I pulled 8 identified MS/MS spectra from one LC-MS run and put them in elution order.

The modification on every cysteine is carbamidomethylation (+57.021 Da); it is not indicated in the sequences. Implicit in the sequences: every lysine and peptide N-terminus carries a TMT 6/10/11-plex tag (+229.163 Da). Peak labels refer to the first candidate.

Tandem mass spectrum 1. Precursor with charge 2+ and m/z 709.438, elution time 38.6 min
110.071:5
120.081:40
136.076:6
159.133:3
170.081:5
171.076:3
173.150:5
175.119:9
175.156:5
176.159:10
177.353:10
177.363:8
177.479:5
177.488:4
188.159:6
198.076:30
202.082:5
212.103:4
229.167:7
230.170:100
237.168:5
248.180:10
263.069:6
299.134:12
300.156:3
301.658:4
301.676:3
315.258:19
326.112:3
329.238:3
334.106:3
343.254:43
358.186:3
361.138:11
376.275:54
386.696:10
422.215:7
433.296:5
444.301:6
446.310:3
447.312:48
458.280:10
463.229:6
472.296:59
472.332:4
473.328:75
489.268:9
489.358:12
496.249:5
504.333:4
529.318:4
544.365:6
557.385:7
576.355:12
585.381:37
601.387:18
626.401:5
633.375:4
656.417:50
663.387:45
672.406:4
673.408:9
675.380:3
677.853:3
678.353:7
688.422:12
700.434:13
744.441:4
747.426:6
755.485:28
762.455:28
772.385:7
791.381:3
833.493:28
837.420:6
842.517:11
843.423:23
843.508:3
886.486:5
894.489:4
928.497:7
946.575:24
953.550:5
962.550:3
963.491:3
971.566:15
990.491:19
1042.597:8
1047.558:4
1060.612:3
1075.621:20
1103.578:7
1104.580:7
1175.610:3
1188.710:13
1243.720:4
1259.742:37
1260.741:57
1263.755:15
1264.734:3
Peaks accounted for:
376.275 → y(1) +K
447.312 → y(2) +A
576.355 → y(3) +E
663.387 → y(4) +S
762.455 → y(5) +V
833.493 → y(6) +A
946.575 → y(7) +L
1075.621 → y(8) +E
343.254 → b(1) +L
472.296 → b(2) +E
585.381 → b(3) +L
656.417 → b(4) +A
755.485 → b(5) +V
842.517 → b(6) +S
971.566 → b(7) +E
1042.597 → b(8) +A
744.441 → y(5)-18
953.550 → b(7)-18
315.258 → a(1)
444.301 → a(2)
557.385 → a(3)
700.434 → parent-18(2+)
230.170 → tag ion
Candidate peptides:
  LELAVSEAK [99%]
Modifications: only the fixed ones | Bonds covered: 8 of 8
Probably co-isolated: VCPEGAFLADM[+15.9949]SGAPK [z=3] - y(2) 473.328, b(2) 489.268, y(3) 544.365, y(4) 601.387, y(5) 688.422, b(5) 772.385, b(6) 843.423, b(7) 990.491, b(8) 1103.578

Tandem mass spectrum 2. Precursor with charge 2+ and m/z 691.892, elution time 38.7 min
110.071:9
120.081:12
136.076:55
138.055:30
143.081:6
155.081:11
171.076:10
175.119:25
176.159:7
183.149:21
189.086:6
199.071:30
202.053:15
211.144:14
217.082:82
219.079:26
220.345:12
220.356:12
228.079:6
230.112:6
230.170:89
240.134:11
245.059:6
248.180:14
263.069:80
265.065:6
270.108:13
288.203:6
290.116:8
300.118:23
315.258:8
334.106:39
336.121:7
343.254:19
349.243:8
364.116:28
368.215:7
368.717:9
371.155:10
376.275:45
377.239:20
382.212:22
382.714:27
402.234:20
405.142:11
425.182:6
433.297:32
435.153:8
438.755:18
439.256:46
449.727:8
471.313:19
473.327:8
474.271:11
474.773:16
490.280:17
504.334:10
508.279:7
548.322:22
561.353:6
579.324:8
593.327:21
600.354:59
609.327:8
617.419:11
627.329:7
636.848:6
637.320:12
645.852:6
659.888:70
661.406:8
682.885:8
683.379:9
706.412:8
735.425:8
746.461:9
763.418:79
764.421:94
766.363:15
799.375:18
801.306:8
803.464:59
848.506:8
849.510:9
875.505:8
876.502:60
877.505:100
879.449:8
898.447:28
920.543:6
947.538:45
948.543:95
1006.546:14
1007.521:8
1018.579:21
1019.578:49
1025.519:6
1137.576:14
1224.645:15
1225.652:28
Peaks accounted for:
376.275 → y(1) +K
504.334 → y(2) +Q
617.419 → y(3) +L
746.461 → y(4) +E
875.505 → y(5) +E
1006.546 → y(6) +M
377.239 → b(1) +F
508.279 → b(2) +M
637.320 → b(3) +E
766.363 → b(4) +E
879.449 → b(5) +L
349.243 → a(1)
609.327 → a(3)
682.885 → parent-18(2+)
683.379 → parent-17(2+)
120.081 → F immonium
230.170 → tag ion
Candidate peptides:
  FMEELQK [90%]
Modifications: only the fixed ones | Bonds covered: 6 of 6

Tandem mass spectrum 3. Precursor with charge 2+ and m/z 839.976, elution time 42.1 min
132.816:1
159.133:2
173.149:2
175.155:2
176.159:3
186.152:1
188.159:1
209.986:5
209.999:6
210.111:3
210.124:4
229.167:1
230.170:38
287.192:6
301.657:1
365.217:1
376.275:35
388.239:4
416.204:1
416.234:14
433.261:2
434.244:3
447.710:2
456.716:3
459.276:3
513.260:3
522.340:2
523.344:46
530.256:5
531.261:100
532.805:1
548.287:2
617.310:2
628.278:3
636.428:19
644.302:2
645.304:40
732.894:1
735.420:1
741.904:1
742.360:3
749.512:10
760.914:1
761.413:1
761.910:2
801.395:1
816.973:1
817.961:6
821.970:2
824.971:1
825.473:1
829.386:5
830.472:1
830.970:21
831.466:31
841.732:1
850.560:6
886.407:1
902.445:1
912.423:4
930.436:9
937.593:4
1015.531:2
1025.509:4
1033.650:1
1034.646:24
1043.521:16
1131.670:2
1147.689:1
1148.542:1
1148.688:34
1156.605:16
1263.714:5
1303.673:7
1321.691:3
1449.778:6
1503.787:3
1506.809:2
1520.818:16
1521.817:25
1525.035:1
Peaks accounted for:
376.275 → y(1) +K
523.344 → y(2) +F
636.428 → y(3) +I
749.512 → y(4) +L
850.560 → y(5) +T
937.593 → y(6) +S
1034.646 → y(7) +P
1148.688 → y(8) +N
1263.714 → y(9) +D
287.192 → b(1) +G
416.234 → b(2) +E
531.261 → b(3) +D
645.304 → b(4) +N
742.360 → b(5) +P
829.386 → b(6) +S
930.436 → b(7) +T
1043.521 → b(8) +L
1156.605 → b(9) +I
1303.673 → b(10) +F
1131.670 → y(8)-17
628.278 → b(4)-17
912.423 → b(7)-18
1025.509 → b(8)-18
388.239 → a(2)
617.310 → a(4)
801.395 → a(6)
902.445 → a(7)
1015.531 → a(8)
830.970 → parent-18(2+)
831.466 → parent-17(2+)
230.170 → tag ion
Candidate peptides:
  GEDNPSTLIFK [99%]
Modifications: only the fixed ones | Bonds covered: 10 of 10

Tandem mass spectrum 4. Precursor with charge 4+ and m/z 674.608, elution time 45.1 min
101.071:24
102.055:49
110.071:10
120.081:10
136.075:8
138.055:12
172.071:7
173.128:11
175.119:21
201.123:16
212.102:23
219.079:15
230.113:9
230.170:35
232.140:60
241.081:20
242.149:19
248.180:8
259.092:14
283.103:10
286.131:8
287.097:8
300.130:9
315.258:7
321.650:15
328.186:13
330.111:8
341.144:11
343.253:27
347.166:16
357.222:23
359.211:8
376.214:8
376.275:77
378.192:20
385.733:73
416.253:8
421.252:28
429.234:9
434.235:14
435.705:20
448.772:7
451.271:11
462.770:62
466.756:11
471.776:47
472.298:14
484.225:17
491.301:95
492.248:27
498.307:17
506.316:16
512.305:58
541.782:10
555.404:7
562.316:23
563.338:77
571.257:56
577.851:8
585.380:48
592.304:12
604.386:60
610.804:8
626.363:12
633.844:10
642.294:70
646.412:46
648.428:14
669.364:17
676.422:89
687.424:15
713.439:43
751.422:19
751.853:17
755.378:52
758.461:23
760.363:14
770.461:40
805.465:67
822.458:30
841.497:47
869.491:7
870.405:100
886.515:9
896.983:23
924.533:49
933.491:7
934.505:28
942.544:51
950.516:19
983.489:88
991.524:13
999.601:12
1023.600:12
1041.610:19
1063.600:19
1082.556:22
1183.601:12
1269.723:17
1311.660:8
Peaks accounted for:
376.275 → y(1) +K
491.301 → y(2) +D
604.386 → y(3) +I
751.422 → y(4) +M[+15.9949]
376.214 → y(4)(2+)
822.458 → y(5) +A
950.516 → y(6) +Q
1063.600 → y(7) +I
343.253 → b(1) +I
506.316 → b(2) +Y
563.338 → b(3) +G
676.422 → b(4) +I
805.465 → b(5) +E
934.505 → b(6) +E
991.524 → b(7) +G
687.424 → y(4)-64
758.461 → y(5)-64
886.515 → y(6)-64
933.491 → y(6)-17
466.756 → y(6)-18(2+)
999.601 → y(7)-64
315.258 → a(1)
648.428 → a(4)
287.097 → internal GND
300.130 → internal GNQ
101.071 → Q immonium
102.055 → E immonium
136.075 → Y immonium
230.170 → tag ion
Candidate peptides:
  IYGIEEGNDGNQIIQAM[+15.9949]IDK [99%]
Modifications: oxidation on M17 | Bonds covered: 14 of 19
Probably co-isolated: ELLQGATVLDLASHDGR [z=3] - y(1) 175.119, y(2) 232.140, y(3) 347.166, b(2) 472.298, y(4) 484.225, y(5) 571.257, b(3) 585.380, y(6) 642.294, b(4) 713.439, y(7) 755.378, b(5) 770.461, b(6) 841.497, y(8) 870.405, b(7) 942.544, y(9) 983.489, b(8) 1041.610, y(10) 1082.556, y(11) 1183.601, b(10) 1269.723, y(13) 1311.660

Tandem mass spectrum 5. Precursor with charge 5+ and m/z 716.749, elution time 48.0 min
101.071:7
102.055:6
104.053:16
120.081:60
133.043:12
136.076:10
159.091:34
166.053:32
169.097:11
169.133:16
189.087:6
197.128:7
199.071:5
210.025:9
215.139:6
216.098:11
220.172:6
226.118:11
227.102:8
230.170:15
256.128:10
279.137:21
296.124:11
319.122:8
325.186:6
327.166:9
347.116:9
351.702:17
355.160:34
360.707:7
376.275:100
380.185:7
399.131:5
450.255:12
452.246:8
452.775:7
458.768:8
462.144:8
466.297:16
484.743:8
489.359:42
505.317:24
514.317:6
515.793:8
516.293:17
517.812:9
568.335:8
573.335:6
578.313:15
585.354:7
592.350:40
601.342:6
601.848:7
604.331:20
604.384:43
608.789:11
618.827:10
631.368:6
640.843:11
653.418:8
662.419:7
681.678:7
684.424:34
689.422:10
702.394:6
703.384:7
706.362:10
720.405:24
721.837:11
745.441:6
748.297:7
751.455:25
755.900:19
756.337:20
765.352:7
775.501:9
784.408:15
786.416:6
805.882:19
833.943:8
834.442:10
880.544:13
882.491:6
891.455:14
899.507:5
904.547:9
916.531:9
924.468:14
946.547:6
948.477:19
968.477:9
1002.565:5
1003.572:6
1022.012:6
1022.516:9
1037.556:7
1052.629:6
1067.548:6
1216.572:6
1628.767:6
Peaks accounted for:
376.275 → y(1) +K
505.317 → y(2) +E
592.350 → y(3) +S
720.405 → y(4) +Q
360.707 → y(4)(2+)
916.531 → y(6) +PV
458.768 → y(6)(2+)
514.317 → b(3) +NAV
585.354 → b(4) +A
640.843 → b(11)(2+)
706.362 → b(12)(2+) +M
755.900 → b(13)(2+) +V
784.408 → b(14)(2+) +G
833.943 → b(15)(2+) +V
891.455 → b(16)(2+) +D
948.477 → b(17)(2+) +N
1022.012 → b(18)(2+) +F
702.394 → y(4)-18
703.384 → y(4)-17
351.702 → y(4)-18(2+)
899.507 → y(6)-17
450.255 → y(6)-17(2+)
325.186 → internal PVQ
462.144 → internal WCD
101.071 → Q immonium
102.055 → E immonium
104.053 → M immonium
120.081 → F immonium
133.043 → C(cam) immonium
159.091 → W immonium
230.170 → tag ion
834.442 → b(15)(2+) iso1
1022.516 → b(18)(2+) iso1
Candidate peptides:
  NAVATGATIDHMVGVDNFCWCDPVQSEK [99%]
Modifications: only the fixed ones | Bonds covered: 15 of 27

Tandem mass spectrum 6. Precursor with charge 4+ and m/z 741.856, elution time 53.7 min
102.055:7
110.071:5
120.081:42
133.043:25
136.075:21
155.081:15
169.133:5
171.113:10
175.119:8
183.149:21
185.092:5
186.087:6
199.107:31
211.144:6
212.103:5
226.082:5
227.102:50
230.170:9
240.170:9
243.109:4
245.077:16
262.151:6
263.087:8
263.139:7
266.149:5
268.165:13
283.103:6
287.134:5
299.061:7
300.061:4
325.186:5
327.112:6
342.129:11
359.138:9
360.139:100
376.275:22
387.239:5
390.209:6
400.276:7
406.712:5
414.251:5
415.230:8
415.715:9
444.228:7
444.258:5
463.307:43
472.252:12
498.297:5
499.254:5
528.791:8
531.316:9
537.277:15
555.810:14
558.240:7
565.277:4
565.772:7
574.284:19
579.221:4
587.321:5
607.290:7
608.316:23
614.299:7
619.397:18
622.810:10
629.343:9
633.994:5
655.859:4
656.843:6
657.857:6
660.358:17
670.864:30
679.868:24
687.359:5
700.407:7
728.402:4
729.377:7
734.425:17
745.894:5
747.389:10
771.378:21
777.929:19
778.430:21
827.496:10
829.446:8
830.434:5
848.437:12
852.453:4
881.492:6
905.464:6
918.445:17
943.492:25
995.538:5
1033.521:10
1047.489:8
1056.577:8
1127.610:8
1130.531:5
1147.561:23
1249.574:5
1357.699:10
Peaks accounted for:
263.087 → y(2) +ED
360.139 → y(3) +P
558.240 → y(5) +PT
400.276 → b(2) +AV
531.316 → b(3) +M
660.358 → b(4) +E
747.389 → b(5) +S
848.437 → b(6) +T
905.464 → b(7) +G
1033.521 → b(8) +Q
1147.561 → b(9) +N
1357.699 → b(11) +PI
245.077 → y(2)-18
342.129 → y(3)-18
729.377 → b(5)-18
830.434 → b(6)-18
1130.531 → b(9)-17
212.103 → internal GPG
268.165 → internal IPG
287.134 → internal TGQ
325.186 → internal NPI
359.138 → internal CPT
415.230 → internal PGIF
472.252 → internal PGIFG
579.221 → internal PGTYC
102.055 → E immonium
120.081 → F immonium
133.043 → C(cam) immonium
136.075 → Y immonium
230.170 → tag ion
Candidate peptides:
  AVMESTGQNPIPGIFGPGTYCPTPED [90%]
Modifications: only the fixed ones | Bonds covered: 12 of 25
Probably co-isolated: LEDLENIATNFDGVSK [z=3] - y(1) 376.275, y(2) 463.307, b(3) 587.321, y(4) 619.397, b(4) 700.407, y(5) 734.425, b(5) 829.446, y(6) 881.492, b(6) 943.492, y(7) 995.538, b(7) 1056.577, b(8) 1127.610

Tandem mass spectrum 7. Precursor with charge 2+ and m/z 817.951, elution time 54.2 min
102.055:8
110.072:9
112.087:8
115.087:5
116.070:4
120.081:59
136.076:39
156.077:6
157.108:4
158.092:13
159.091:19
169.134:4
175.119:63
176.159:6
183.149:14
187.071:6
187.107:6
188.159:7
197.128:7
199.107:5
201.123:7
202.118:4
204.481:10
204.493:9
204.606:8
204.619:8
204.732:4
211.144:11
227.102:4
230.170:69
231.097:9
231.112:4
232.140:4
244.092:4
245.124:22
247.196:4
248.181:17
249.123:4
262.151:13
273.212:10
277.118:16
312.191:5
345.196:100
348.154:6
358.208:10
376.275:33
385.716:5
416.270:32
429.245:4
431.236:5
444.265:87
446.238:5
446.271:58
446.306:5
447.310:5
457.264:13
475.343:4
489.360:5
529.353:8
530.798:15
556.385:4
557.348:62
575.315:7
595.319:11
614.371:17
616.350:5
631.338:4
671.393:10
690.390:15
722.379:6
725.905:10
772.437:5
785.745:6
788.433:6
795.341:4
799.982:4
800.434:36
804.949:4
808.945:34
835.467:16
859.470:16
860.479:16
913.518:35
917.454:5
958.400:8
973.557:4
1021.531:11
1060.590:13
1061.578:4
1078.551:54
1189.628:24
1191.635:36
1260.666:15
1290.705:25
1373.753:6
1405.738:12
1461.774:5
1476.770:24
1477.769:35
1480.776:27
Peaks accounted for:
175.119 → y(1) +R
262.151 → y(2) +S
446.271 → y(4) +AL
575.315 → y(5) +E
722.379 → y(6) +F
835.467 → y(7) +L
1021.531 → y(9) +GE
1078.551 → y(10) +G
1191.635 → y(11) +I
1290.705 → y(12) +V
345.196 → b(1) +D
444.265 → b(2) +V
557.348 → b(3) +I
614.371 → b(4) +G
671.393 → b(5) +G
800.434 → b(6) +E
913.518 → b(7) +L
1060.590 → b(8) +F
1189.628 → b(9) +E
1260.666 → b(10) +A
1373.753 → b(11) +L
157.108 → y(1)-18
158.092 → y(1)-17
245.124 → y(2)-17
358.208 → y(3)-17
429.245 → y(4)-17
416.270 → a(2)
529.353 → a(3)
772.437 → a(6)
808.945 → parent-18(2+)
187.071 → internal GE
201.123 → internal LS
244.092 → internal GGE
249.123 → internal FE-28
277.118 → internal FE
348.154 → internal FEA
102.055 → E immonium
112.087 → R-17 immonium
120.081 → F immonium
230.170 → tag ion
Candidate peptides:
  DVIGGELFEALSR [99%]
Modifications: only the fixed ones | Bonds covered: 12 of 12

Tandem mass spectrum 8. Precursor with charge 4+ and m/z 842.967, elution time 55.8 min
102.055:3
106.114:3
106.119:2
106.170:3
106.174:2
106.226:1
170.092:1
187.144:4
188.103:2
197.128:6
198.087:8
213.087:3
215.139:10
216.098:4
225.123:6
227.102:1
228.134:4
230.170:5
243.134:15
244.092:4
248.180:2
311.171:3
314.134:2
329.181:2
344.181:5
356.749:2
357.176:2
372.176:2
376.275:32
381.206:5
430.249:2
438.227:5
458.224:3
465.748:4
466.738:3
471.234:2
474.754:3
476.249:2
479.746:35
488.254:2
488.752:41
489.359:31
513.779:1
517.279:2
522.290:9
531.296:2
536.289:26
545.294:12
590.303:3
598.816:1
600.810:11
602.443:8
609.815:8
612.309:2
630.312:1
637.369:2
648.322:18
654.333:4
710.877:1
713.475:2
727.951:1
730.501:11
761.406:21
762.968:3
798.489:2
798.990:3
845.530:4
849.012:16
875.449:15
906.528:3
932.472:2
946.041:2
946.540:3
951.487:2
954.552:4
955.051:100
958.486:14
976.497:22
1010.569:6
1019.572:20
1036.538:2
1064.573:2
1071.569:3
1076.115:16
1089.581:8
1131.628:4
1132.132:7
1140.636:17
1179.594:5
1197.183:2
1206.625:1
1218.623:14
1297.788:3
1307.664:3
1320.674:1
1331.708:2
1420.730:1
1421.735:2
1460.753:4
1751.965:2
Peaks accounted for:
376.275 → y(1) +K
489.359 → y(2) +I
602.443 → y(3) +L
730.501 → y(4) +Q
845.530 → y(5) +D
1297.788 → y(9)
762.968 → y(11)(2+) +AR
798.489 → y(12)(2+) +A
849.012 → y(13)(2+) +T
906.528 → y(14)(2+) +D
955.051 → y(15)(2+) +P
1019.572 → y(16)(2+) +E
1076.115 → y(17)(2+) +I
1140.636 → y(18)(2+) +E
1197.183 → y(19)(2+) +I
430.249 → b(2) +AE
517.279 → b(3) +S
648.322 → b(4) +M
761.406 → b(5) +L
875.449 → b(6) +N
976.497 → b(7) +T
1089.581 → b(8) +I
1218.623 → b(9) +E
1331.708 → b(10) +I
1460.753 → b(11) +E
1036.538 → b(17)(2+)
713.475 → y(4)-17
946.041 → y(15)-18(2+)
946.540 → y(15)-17(2+)
1010.569 → y(16)-18(2+)
1131.628 → y(18)-18(2+)
1132.132 → y(18)-17(2+)
630.312 → b(4)-18
958.486 → b(7)-18
1071.569 → b(8)-18
187.144 → internal TI-28
188.103 → internal NT-28
197.128 → internal TI-18
198.087 → internal NT-18
213.087 → internal PD
215.139 → internal TI
216.098 → internal NT
225.123 → internal IE-18
227.102 → internal EP
228.134 → internal LN
243.134 → internal IE
244.092 → internal DQ
311.171 → internal LNT-18
314.134 → internal PDT
329.181 → internal LNT
344.181 → internal TIE
357.176 → internal IDQ
372.176 → internal EIE
458.224 → internal NTIE
612.309 → internal PDTAAR
102.055 → E immonium
230.170 → tag ion
798.990 → y(12)(2+) iso1
Candidate peptides:
  AESMLNTIEIEPDTAARPELIDQLIK [99%]
Modifications: only the fixed ones | Bonds covered: 20 of 25

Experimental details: Sample: Oceanidesulfovibrio marinus. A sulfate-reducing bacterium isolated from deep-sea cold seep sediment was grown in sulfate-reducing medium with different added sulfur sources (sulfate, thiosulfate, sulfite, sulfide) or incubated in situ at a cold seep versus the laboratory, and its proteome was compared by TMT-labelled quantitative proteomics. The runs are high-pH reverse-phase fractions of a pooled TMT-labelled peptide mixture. Recorded for this sample: run type: fraction series; strain: CS1; material: cells. The digesting enzyme was trypsin. MS/MS on Q Exactive Plus, fragmentation by HCD.